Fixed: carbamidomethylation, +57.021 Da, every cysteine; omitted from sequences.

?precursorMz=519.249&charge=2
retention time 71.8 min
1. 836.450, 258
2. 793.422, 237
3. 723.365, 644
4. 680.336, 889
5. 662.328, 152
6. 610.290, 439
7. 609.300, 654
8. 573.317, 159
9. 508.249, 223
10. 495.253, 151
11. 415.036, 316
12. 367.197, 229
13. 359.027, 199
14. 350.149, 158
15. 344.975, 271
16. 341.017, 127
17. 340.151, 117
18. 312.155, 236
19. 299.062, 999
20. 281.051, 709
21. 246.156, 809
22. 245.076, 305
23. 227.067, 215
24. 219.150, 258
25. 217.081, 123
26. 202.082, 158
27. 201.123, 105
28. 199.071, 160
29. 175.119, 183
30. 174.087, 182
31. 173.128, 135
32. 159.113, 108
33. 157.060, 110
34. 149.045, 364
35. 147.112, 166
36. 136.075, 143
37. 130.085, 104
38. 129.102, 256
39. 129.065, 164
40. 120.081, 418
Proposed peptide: EDIATFDAR
P(correct): 0.99
Modified residues: none
Calculated mass: 1036.4825 Da
Bond coverage: 6 of 8
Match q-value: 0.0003
Protein: Cytoplasmic dynein 2 heavy chain 1 (DYNC2H1, Q8NCM8)
Protein positions: 3045-3053
Neutral mass: 1036.483 Da
Labelled peaks: 680.336 -> y6 | 246.156 -> y2 | 609.300 -> y5 | 120.081 -> imm. F | 245.076 -> b2 | 793.422 -> y7 | 508.249 -> y4 | 227.067 -> b2-H2O | 175.119 -> y1 | 662.328 -> y6-H2O | 217.081 -> a2 | 340.151 -> b3-H2O

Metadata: Organism(s): Homo sapiens. Recorded for this sample: strain: HEK293T; material: cells; genotype: 3x-FLAG empty vector; treatment: anti-FLAG pull-down; extract: anti-FLAG immunoprecipitation. Protein cleavage by trypsin. Fragmentation by HCD; spectra measured on Orbitrap Fusion.